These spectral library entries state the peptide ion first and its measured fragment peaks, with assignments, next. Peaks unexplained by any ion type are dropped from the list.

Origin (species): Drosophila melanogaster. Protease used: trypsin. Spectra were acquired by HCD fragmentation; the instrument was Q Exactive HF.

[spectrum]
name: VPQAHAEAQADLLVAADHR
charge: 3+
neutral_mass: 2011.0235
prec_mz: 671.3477
175.119  34 y1
312.179  76 y2
466.737  18 b9 2+
498.243  23 y4
551.250  16 b11-NH3 2+
559.765  78 b11 2+
569.278  75 y5
616.307  16 b12 2+
668.348  100 y6
733.362  13 b7
781.434  53 y7
804.399  17 b8
894.509  13 y8
1118.525  49 b11
1231.606  28 b12
Assignment confidence: 0.99